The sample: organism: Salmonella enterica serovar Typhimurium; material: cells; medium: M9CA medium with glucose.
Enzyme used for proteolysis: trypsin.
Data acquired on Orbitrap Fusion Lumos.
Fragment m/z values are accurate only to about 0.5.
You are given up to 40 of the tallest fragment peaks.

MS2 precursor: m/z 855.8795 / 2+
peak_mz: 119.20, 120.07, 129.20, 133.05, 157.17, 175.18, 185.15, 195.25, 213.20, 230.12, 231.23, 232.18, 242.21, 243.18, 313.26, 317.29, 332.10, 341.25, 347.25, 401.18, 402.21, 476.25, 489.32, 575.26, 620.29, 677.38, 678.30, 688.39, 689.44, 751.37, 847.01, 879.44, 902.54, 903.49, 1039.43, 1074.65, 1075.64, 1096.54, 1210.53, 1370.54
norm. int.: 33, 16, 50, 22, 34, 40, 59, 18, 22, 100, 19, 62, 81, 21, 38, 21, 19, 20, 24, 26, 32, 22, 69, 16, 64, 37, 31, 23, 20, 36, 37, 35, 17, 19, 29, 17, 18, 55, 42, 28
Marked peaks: 175.18 y1, 402.21 y3, 489.32 y4, 620.29 y5, 751.37 y6, 879.44 y7, 1039.43 y8, 1096.54 y9, 1210.53 y10, 1370.54 y11, 185.15 b2, 242.21 b3, 341.25 b4, 157.17 a2, 313.26 a4, 847.01 prec-H2O^2+
Potential peptides:
1) ALGVC(+57.02)NGC(+57.02)QMMSNLR - 99%
Mods: carbamidomethylation on C5 and carbamidomethylation on C8 | Calculated monoisotopic mass: 1709.7470 Da | Mass error: -1.5 ppm | Cleavages seen: 12 of 14 | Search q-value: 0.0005 | Precursor neutral mass: 1709.744 Da | Peptide ends: one end was not made by the enzyme